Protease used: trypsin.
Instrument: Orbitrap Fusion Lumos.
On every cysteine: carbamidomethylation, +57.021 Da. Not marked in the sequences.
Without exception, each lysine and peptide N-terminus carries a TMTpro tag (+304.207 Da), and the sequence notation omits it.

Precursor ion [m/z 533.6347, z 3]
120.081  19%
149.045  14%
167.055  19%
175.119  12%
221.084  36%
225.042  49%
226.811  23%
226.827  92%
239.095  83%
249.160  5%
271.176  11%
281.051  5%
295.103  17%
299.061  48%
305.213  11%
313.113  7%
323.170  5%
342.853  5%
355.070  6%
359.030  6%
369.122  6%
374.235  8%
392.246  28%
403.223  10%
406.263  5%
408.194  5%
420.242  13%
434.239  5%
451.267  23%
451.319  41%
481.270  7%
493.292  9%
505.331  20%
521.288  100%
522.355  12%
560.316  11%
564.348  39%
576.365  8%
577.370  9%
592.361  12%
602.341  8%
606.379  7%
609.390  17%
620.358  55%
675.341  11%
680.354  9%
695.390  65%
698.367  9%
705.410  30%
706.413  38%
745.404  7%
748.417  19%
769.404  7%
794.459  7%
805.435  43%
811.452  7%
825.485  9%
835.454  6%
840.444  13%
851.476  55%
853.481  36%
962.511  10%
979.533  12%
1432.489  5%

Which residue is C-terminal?
Arginine (R)

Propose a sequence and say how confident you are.
SEVQGVMLYLR
P(correct): 99%

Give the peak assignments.
- 521.288: b2
- 695.390: y5
- 620.358: b3
- 851.476: y7
- 805.435: b5
- 564.348: y4
- 392.246: b1
- 451.267: y3
- 748.417: b4
- 175.119: y1
- 592.361: a3
- 979.533: y8
- 305.213: cleaved tag
- 271.176: y2-NH3
- 962.511: y8-NH3
- 403.223: y10 3+
- 493.292: a2
- 602.341: b3-H2O
- 794.459: y6
- 434.239: y3-NH3
- 408.194: internal MLY